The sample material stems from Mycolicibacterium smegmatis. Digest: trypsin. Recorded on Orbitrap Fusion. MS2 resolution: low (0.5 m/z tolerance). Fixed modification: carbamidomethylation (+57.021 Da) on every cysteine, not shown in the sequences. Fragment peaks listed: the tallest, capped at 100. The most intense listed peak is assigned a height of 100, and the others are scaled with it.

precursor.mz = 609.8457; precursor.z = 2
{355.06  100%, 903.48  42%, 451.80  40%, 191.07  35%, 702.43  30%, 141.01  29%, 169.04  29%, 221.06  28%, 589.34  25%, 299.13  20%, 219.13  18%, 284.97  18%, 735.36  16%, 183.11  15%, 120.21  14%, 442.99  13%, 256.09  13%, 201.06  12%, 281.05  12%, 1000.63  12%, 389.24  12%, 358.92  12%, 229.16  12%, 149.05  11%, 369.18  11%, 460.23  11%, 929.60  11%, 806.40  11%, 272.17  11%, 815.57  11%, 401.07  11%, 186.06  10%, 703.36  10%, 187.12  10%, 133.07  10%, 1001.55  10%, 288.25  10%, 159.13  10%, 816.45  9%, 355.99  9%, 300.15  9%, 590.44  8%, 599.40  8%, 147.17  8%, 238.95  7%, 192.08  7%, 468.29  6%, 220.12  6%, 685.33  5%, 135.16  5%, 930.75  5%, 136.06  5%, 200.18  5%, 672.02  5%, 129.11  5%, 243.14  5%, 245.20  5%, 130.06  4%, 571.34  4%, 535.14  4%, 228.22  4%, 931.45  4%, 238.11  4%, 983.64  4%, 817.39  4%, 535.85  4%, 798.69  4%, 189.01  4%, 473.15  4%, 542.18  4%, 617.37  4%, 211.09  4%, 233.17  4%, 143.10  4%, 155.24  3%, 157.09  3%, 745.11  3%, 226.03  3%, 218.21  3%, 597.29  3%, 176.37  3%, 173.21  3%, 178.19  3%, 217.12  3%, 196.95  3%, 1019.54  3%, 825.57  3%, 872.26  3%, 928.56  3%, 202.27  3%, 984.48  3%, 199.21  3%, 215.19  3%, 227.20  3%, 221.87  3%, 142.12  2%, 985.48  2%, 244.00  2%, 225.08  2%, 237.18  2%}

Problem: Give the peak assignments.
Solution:
a9 903.48
a2 191.07
y6 702.43
y5 589.34
b2 219.13
Imm-F 120.21
b2-H2O 201.06
y9 1000.63
y3 389.24
y4 460.23
y8 929.60
b3-H2O 272.17
y7 815.57
y6 iso1 703.36
y9 iso1 1001.55
y2 288.25
y5 iso1 590.44
y8 iso1 930.75
y5-H2O 571.34
b9 931.45
y9-NH3 983.64
y1-H2O 157.09
y9-NH3 iso1 984.48

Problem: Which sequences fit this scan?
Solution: AFANLIEATLR - 0.99

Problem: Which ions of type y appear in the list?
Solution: y2, y3, y4, y5, y6, y7, y8 and y9.